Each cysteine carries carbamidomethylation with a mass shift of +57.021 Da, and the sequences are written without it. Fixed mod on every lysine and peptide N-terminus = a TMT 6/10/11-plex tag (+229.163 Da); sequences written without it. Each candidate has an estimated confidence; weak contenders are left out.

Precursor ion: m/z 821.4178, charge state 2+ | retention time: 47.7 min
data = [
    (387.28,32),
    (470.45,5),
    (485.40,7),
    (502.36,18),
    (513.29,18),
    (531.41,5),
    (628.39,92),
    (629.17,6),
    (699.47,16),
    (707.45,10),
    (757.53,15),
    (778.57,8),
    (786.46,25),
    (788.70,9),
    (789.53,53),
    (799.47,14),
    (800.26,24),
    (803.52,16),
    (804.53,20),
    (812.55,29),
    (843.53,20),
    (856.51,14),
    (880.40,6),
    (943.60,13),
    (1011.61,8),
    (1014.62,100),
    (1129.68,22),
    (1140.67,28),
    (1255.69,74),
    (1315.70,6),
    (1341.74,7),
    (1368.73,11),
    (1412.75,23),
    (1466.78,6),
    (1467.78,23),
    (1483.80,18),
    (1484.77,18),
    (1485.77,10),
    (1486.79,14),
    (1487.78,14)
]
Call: PGEDASGPAEDLVR
Reliability: 0.99
Alternative assignments: none
PTMs: only the fixed ones | Molecular formula: C66[13C]4H113N18[15N]O26 | Calculated monoisotopic mass: 1640.8209 Da | Bonds covered: 11 of 13 | From protein: Rab11 family-interacting protein 1 (RAB11FIP1, Q6WKZ4) | Taxon: Homo sapiens | Observed mass: 1640.821 Da
Assigned peaks: 387.28 [y3], 502.36 [y4], 799.47 [y7], 856.51 [y8], 943.60 [y9], 1014.62 [y10], 1129.68 [y11], 1315.70 [y13], 513.29 [b3], 628.39 [b4], 699.47 [b5], 786.46 [b6], 843.53 [b7], 1011.61 [b9], 1140.67 [b10], 1255.69 [b11], 1368.73 [b12], 1467.78 [b13], 812.55 [prec-H2O²⁺]

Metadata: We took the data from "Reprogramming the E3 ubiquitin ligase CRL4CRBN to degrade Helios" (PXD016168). The analysed material came from Homo sapiens. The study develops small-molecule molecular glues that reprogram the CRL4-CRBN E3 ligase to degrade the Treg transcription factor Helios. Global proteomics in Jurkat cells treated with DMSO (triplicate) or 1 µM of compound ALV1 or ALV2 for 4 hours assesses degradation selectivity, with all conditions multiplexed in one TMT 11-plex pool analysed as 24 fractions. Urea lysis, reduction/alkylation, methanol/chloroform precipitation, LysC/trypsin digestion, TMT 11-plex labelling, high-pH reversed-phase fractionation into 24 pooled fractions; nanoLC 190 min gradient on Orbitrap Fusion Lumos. Sample details: run type: fraction series; strain: Jurkat; material: cells; health: T-cell acute lymphoblastic leukemia cell line; time: 4 hours; tmt channels: vehicle (DMSO) x3, ALV1 1 µM, ALV2 1 µM; fraction: 11. The peptides result from digestion with trypsin. Measured on Orbitrap Fusion Lumos (CID). The fragment scans are low resolution (about ±0.5 m/z).